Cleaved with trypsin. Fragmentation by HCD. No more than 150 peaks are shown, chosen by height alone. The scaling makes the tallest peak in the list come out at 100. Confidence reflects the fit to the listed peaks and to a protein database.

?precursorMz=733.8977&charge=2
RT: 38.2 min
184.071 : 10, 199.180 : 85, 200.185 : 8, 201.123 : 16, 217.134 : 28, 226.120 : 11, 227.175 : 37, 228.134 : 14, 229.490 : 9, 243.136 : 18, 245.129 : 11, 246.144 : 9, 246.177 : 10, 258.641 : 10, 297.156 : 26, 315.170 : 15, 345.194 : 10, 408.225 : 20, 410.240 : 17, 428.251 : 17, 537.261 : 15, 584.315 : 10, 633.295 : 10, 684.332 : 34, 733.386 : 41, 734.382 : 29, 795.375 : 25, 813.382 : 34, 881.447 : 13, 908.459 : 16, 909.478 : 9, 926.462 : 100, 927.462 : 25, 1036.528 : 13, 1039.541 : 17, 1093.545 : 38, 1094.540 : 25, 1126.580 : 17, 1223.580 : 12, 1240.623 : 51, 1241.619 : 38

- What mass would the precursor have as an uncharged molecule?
  1465.781 Da, i.e. (m/z − 1.00728) × 2.

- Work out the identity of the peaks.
  y3 408.225
y5 684.332
y6 813.382
y7 926.462
y8 1039.541
y9 1126.580
y10 1240.623
b2 227.175
b4 428.251
y6-H2O 795.375
y7-H2O 908.459
b4-H2O 410.240
a2 199.180
internal SI 201.123
internal LN 228.134
internal IE 243.136
a2 M+1 200.185
y7 M+1 927.462
y10 M+1 1241.619

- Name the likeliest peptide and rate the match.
  ILNSIIEFENFK
Match probability: 99%
Could also be: none

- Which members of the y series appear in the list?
  y3, y5, y6, y7, y8, y9 and y10.

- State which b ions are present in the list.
  b2 and b4.

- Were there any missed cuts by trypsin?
  Count: 0.